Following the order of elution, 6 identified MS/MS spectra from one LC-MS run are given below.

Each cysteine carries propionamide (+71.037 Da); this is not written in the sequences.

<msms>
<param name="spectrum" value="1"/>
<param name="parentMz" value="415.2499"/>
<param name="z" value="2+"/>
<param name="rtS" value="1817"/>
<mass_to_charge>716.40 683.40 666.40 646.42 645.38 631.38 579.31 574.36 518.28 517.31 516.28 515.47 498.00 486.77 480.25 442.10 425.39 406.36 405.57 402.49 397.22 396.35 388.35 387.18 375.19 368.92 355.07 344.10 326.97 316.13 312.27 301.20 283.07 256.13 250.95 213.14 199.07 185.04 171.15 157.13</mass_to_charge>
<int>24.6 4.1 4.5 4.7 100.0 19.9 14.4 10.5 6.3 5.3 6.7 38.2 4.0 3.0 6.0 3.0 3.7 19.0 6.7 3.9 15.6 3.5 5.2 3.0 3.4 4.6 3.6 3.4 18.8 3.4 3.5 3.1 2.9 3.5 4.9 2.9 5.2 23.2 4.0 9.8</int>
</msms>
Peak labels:
388.35 → y3 +IQK
574.36 → y4 +W
645.38 → y5 +A
716.40 → y6 +A
185.04 → b2 +IA
256.13 → b3 +A
683.40 → b6 +WIQ
666.40 → b6-NH3
157.13 → a2
406.36 → prec-H2O²⁺
646.42 → y5 13C
Ranking:
1. IAAWIQK - high, 99%
Chemical formula: C40H64N10O9
Monoisotopic mass: 828.4858 Da
Precursor mass error: -0.6 ppm
Backbone bonds with an ion: 5 of 6

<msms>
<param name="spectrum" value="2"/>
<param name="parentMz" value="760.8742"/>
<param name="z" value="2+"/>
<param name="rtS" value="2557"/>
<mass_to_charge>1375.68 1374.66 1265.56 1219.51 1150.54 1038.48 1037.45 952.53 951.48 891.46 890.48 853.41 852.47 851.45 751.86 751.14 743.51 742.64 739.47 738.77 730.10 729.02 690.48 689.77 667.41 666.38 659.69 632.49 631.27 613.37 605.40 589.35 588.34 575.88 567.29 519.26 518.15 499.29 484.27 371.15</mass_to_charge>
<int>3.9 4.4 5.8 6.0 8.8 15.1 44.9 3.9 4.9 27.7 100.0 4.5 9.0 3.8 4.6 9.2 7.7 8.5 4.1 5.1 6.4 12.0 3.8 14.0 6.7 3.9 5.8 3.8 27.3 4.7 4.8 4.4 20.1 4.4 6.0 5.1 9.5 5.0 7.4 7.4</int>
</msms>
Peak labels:
890.48 → y8
1037.45 → y9 +M(ox)
1150.54 → y10 +I
575.88 → y10²⁺
1265.56 → y11 +D
689.77 → y12²⁺ +L
371.15 → b4
484.27 → b5 +I
631.27 → b6 +M(ox)
1374.66 → b13
613.37 → b6-H2O
751.86 → prec-H2O²⁺
891.46 → y8 13C
1038.48 → y9 13C
1375.68 → b13 13C
Ranking:
1. AALDIM(ox)PNNAEAFK - fairly high, 90%
Chemical formula: C66H105N17O22S
Monoisotopic mass: 1519.7341 Da
Precursor mass error: -0.2 ppm
Backbone bonds with an ion: 6 of 13

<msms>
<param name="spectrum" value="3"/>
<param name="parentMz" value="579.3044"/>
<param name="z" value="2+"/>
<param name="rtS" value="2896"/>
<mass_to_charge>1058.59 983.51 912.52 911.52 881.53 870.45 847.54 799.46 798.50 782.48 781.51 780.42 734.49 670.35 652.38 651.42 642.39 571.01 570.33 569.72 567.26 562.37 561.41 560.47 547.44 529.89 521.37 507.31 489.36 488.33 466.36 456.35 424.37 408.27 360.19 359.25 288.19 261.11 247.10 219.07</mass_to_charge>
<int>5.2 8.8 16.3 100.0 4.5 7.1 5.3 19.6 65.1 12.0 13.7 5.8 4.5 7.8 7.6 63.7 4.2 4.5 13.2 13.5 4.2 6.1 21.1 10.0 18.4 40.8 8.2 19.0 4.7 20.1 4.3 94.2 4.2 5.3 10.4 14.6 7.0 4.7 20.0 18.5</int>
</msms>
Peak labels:
288.19 → y2 +LR
359.25 → y3 +A
488.33 → y4 +E
651.42 → y5 +Y
798.50 → y6 +M(ox)
911.52 → y7 +L
456.35 → y7²⁺
1058.59 → y8 +F
529.89 → y8²⁺
247.10 → b2 +VF
507.31 → b4 +LM(ox)
670.35 → b5 +Y
799.46 → b6 +E
870.45 → b7 +A
983.51 → b8 +L
780.42 → y6-H2O
219.07 → a2
642.39 → a5
781.51 → b6-H2O or y6-NH3
570.33 → prec-H2O²⁺
912.52 → y7 13C
Ranking:
1. VFLM(ox)YEALR - high, 99%
Chemical formula: C54H84N12O14S
Monoisotopic mass: 1156.5951 Da
Precursor mass error: -0.7 ppm
Backbone bonds with an ion: 8 of 8

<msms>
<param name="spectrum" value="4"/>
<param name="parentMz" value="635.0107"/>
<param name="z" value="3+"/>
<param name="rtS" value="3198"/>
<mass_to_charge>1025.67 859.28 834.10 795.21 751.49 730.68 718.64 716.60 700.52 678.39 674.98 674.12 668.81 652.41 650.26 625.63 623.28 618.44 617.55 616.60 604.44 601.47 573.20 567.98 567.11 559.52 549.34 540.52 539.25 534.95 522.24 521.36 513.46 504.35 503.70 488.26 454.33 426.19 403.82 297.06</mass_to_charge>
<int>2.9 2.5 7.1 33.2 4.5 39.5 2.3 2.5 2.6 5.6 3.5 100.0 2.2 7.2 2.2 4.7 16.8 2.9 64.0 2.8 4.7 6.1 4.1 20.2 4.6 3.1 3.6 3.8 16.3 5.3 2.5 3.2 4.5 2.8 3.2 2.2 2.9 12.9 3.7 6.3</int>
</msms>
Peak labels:
678.39 → y6
454.33 → y8²⁺ +TK
503.70 → y9²⁺ +V
567.98 → y10²⁺ +Q
617.55 → y11²⁺ +V
674.12 → y12²⁺ +L
730.68 → y13²⁺ +L
795.21 → y14²⁺ +E
426.19 → b4-H2O
539.25 → b5-H2O
652.41 → b6-H2O
751.49 → b7-H2O
Ranking:
1. EGQELLVQVTKEPFGTK - high, 99%
Chemical formula: C85H139N21O28
Monoisotopic mass: 1902.0098 Da
Precursor mass error: +0.2 ppm
Backbone bonds with an ion: 8 of 16

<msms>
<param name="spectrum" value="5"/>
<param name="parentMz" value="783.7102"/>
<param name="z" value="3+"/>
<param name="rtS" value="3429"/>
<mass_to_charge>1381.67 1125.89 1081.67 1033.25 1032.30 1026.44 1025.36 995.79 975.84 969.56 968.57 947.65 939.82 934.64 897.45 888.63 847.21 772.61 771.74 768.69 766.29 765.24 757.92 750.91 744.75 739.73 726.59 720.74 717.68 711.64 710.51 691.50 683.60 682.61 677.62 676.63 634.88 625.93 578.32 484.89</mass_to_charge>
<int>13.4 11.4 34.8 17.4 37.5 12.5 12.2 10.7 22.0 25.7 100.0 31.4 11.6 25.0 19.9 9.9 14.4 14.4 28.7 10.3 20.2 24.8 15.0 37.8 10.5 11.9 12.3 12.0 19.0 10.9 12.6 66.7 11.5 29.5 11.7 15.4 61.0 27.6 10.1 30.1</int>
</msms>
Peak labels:
968.57 → y8
484.89 → y8²⁺
1081.67 → y9 +I
578.32 → b12²⁺
634.88 → b13²⁺ +L
1381.67 → b14 +I
691.50 → b14²⁺
847.21 → b17²⁺ +PIT
897.45 → b18²⁺ +T
625.93 → b13-H2O²⁺
682.61 → b14-H2O²⁺
888.63 → b18-H2O²⁺
739.73 → b15²⁺ or y20-H2O³⁺
969.56 → y8 13C
Ranking:
1. GGGGFHDPDDTVLIPITTAM(ox)YR - fairly high, 90%
Chemical formula: C103H157N27O34S
Monoisotopic mass: 2348.1107 Da
Precursor mass error: -0.8 ppm
Backbone bonds with an ion: 5 of 21

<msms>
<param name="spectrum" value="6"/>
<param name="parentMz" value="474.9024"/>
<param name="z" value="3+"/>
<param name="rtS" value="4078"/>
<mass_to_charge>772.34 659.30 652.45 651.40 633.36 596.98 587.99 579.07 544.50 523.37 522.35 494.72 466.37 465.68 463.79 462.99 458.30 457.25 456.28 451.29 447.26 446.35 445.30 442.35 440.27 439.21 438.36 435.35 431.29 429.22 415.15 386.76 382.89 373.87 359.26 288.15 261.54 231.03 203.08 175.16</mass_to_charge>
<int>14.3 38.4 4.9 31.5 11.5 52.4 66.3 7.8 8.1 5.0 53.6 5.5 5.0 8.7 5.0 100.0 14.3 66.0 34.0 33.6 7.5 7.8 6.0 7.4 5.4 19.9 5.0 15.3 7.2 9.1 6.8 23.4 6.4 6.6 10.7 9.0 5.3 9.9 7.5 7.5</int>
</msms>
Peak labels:
175.16 → y1 +R
288.15 → y2 +L
435.35 → y3 +F
522.35 → y4 +S
651.40 → y5 +E
382.89 → y6²⁺ +L
596.98 → y10²⁺
231.03 → b2 +VM
415.15 → b4 +SP
659.30 → b6 +DE
772.34 → b7 +L
386.76 → b7²⁺
451.29 → b8²⁺ +E
494.72 → b9²⁺ +S
633.36 → y5-H2O
373.87 → y6-H2O²⁺
438.36 → y7-H2O²⁺
544.50 → y9-H2O²⁺
587.99 → y10-H2O²⁺
442.35 → b8-H2O²⁺
203.08 → a2
523.37 → y4 13C
652.45 → y5 13C
Ranking:
1. VMSPDELESFLR - high, 99%
Chemical formula: C62H99N15O21S
Monoisotopic mass: 1421.6861 Da
Precursor mass error: -0.5 ppm
Backbone bonds with an ion: 8 of 11

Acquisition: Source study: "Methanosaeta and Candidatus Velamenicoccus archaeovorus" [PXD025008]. The sample: run type: fraction series; organism: Methanosaeta and Candidatus Velamenicoccus archaeovorus (enrichment culture); material: cells; medium: methanogenic medium with limonene as carbon source; extract: 10 000 S pellet (10kS cells); fraction: gel slice 02. The digesting enzyme was trypsin. Spectra from LTQ Orbitrap Velos, fragmentation method CID. Fragments were measured at unit resolution, so match them within 0.5 m/z.